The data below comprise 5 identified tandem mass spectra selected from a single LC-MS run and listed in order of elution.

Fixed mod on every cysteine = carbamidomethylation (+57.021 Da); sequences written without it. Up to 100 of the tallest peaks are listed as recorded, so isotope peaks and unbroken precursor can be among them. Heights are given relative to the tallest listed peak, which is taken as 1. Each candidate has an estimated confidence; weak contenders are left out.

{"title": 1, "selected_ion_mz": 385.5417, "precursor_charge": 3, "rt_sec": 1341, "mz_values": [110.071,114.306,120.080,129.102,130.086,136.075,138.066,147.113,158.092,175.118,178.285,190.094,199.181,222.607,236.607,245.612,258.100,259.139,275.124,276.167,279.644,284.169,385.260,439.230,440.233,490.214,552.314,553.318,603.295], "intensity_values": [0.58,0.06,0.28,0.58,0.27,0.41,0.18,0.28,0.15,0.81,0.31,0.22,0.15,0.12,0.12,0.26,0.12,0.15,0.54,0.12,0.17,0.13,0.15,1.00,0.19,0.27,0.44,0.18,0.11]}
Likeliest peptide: HHSQLIYTR
Probability correct: 99%
Matched intensity: 66%
Peak identities:
mz,ion
110.071,imm. H
136.075,imm. Y
138.066,b2 2+
158.092,y1-NH3
175.118,y1
236.607,b4-H2O 2+
245.612,b4 2+
259.139,y2-NH3
275.124,b2
276.167,y2
439.230,y3
440.233,y3 iso1
490.214,b4
552.314,y4
553.318,y4 iso1
603.295,b5

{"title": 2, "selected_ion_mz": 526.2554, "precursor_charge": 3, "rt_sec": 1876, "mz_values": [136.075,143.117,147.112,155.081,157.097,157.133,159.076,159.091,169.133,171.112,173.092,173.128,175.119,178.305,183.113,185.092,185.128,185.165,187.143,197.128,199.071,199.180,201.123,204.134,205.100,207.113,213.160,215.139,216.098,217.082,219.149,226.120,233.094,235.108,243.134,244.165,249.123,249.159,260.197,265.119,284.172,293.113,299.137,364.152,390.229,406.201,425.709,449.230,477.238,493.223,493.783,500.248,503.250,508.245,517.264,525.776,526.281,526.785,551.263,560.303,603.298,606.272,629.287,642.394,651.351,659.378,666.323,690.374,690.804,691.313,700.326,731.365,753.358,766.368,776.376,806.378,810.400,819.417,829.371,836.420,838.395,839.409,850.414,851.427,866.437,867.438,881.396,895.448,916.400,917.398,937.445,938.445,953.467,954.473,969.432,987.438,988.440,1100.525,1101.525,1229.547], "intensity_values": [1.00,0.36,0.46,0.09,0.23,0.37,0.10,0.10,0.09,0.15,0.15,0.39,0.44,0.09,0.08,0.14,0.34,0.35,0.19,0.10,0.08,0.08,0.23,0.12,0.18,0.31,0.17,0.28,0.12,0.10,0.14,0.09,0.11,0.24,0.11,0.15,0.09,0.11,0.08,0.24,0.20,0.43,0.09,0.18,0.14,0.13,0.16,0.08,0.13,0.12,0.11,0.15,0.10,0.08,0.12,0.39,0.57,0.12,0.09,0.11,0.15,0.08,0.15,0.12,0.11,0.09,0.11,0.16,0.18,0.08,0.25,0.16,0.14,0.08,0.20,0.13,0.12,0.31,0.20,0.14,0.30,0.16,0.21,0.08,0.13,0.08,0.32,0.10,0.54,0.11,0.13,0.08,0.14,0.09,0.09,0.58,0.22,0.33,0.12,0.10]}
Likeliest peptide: IAYEIASEAESEHK
Probability correct: 99%
Matched intensity: 32%
Peak identities:
mz,ion
136.075,imm. Y
147.112,y1
157.133,a2
185.128,b2
207.113,y3 2+
284.172,y2
364.152,AYE internal
477.238,b4
500.248,y4
606.272,y11-H2O 2+
629.287,y5
700.326,y6
829.371,y7
916.400,y8
917.398,y8 iso1
969.432,y9-H2O
987.438,y9
988.440,y9 iso1
1100.525,y10
1101.525,y10 iso1
1229.547,y11

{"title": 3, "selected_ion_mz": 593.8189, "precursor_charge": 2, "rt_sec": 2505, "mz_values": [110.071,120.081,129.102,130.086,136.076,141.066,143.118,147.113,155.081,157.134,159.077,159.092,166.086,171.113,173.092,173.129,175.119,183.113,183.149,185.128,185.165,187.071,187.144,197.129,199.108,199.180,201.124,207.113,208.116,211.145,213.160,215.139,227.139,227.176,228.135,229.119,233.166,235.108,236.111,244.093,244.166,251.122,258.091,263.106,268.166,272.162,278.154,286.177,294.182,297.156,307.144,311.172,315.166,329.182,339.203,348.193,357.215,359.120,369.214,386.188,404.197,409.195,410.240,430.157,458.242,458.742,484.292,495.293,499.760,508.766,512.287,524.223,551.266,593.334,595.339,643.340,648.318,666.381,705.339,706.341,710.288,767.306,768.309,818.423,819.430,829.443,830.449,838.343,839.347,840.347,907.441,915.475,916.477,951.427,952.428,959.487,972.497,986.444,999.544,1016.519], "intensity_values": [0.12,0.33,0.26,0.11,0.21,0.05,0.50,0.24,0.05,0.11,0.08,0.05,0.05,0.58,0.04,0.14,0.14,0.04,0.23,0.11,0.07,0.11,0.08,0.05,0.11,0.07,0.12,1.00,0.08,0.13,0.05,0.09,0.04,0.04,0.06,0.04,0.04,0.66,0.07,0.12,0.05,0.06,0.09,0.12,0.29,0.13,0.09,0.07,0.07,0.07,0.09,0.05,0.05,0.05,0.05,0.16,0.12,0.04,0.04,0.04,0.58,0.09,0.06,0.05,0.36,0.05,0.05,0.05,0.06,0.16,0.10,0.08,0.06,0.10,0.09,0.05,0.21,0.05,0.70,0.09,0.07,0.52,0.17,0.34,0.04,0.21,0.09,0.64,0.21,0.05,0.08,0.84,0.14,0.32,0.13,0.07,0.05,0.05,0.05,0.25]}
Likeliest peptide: AVTPLGPFPCK
Probability correct: 99%
Matched intensity: 43%
Peak identities:
mz,ion
120.081,imm. F
129.102,y1-H2O
130.086,y1-NH3
143.118,a2
147.113,y1
171.113,b2
244.166,a3
268.166,PLG internal
272.162,b3
307.144,y2
369.214,b4
386.188,y3-H2O
404.197,y3
458.242,y8 2+
458.742,y8 2+ iso1
499.760,y9-H2O 2+
508.766,y9 2+
512.287,PLGPF internal
551.266,y4
648.318,y5
705.339,y6
706.341,y6 iso1
818.423,y7
819.430,y7 iso1
915.475,y8
916.477,y8 iso1
1016.519,y9

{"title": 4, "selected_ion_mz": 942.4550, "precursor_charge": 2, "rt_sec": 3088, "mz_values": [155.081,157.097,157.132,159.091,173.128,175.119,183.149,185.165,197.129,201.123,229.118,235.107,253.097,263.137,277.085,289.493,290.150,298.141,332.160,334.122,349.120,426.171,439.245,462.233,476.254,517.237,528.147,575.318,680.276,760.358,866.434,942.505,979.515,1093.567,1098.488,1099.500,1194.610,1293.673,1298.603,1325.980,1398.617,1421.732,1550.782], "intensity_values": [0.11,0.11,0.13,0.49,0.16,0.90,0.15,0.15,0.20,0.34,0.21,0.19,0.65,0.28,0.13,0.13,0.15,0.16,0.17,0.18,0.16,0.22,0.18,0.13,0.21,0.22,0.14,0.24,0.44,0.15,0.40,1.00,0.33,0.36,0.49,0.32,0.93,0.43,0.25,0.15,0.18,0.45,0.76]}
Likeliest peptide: WM[Oxidation]EGAVTNISYNVLDR
Probability correct: 98%
Matched intensity: 47%
Peak identities:
mz,ion
159.091,imm. W
173.128,VT-CO internal
175.119,y1
201.123,VT internal
229.118,LD internal
277.085,M[Oxidation]E internal
290.150,y2
334.122,b2
866.434,y7
979.515,y8
1093.567,y9
1194.610,y10
1293.673,y11
1421.732,y13
1550.782,y14

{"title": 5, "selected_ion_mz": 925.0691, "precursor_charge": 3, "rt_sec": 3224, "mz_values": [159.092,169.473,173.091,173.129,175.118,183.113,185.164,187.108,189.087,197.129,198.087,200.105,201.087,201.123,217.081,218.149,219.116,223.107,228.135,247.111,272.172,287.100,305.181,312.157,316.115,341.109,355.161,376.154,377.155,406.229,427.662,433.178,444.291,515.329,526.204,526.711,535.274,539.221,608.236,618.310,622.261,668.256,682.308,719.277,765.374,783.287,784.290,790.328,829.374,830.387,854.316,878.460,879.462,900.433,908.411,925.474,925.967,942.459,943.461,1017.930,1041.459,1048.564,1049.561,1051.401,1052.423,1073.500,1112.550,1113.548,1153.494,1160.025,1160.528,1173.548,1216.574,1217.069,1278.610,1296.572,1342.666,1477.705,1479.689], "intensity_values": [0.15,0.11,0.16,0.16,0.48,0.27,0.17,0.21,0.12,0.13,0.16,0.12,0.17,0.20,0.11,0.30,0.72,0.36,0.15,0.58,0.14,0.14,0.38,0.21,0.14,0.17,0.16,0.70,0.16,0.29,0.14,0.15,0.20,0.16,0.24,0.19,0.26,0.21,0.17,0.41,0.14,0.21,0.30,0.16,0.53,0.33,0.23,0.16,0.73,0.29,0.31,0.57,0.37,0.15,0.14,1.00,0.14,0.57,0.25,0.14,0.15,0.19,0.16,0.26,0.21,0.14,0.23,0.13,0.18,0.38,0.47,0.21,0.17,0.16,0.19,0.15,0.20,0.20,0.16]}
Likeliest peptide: M[Oxidation]VEYEDAQSYAEDNGLLFM[Oxidation]ETSAK
Probability correct: 99%
Matched intensity: 53%
Peak identities:
mz,ion
183.113,b2-CH4SO
201.123,y2-NH3
218.149,y2
219.116,a2
247.111,b2
287.100,DNG internal
305.181,y3
312.157,b3-CH4SO
316.115,EDA internal
376.154,b3
377.155,b3 iso1
406.229,y4
535.274,y5
539.221,b4
618.310,y6-CH4SO
668.256,b5
682.308,y6
765.374,y7-CH4SO
783.287,b6
784.290,b6 iso1
790.328,b7-CH4SO
829.374,y7
854.316,b7
878.460,y8-CH4SO
879.462,y8-CH4SO iso1
942.459,y8
943.461,y8 iso1
1048.564,y10-CH4SO
1049.561,y10-CH4SO iso1
1051.401,b9-H2O
1112.550,y10
1113.548,y10 iso1
1477.705,y14-CH4SO

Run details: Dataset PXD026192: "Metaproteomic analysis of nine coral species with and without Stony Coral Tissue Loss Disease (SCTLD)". Sample conditions: organism: Meandrina meandrites; material: coral nubbin (tissue with skeleton). Protease for the digest: trypsin. Data were collected on Orbitrap Fusion Lumos.